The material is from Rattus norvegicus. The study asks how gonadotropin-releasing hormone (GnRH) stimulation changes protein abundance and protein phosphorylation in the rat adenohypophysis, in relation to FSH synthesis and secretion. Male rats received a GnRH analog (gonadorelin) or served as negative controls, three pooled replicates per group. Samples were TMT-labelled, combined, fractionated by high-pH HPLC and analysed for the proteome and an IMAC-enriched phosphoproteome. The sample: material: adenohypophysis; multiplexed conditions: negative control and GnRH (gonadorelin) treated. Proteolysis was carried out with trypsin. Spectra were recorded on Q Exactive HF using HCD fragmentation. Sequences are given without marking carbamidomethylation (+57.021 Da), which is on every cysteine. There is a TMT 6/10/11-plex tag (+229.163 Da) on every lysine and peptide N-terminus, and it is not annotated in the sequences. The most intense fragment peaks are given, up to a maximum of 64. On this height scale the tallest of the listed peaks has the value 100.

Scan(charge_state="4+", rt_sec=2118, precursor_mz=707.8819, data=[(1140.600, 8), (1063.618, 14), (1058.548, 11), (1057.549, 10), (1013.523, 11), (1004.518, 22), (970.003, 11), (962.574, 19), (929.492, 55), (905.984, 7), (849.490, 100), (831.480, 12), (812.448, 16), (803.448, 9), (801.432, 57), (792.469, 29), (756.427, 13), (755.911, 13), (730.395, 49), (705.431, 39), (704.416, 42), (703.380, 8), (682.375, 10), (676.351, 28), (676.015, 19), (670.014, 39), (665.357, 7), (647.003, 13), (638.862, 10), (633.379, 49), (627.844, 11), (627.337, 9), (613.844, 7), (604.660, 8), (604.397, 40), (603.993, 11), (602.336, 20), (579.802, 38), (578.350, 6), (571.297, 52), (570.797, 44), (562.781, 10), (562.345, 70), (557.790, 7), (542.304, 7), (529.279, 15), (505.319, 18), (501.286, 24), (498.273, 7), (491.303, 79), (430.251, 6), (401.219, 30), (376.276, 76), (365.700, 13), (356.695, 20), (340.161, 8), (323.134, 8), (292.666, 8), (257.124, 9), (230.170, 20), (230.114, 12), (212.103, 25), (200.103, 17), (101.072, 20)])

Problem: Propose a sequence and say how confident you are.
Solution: EKYPYHSFIGEESVAAGEK (firm, 99%)

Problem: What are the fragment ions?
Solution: 376.276 -> y1+, 505.319 -> y2+, 562.345 -> y3+, 633.379 -> y4+, 704.416 -> y5+, 638.862 -> b6++, 682.375 -> b7++, 755.911 -> b8++, 812.448 -> b9++, 603.993 -> b11+++, 970.003 -> b12++, 647.003 -> b12+++, 1013.523 -> b13++, 676.015 -> b13+++, 803.448 -> b9-H2O++, 1004.518 -> b13-H2O++, 703.380 -> precursor-H2O++++, 200.103 -> AAG internal, 230.170 -> intact tag, 676.351 -> b13+++ isotope

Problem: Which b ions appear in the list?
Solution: b6, b7, b8, b9, b11, b12 and b13.

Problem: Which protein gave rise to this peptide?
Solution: Lithium-sensitive myo-inositol monophosphatase A1 (P97618), residues 54 to 72 (not unique: other genes encoding it, 1).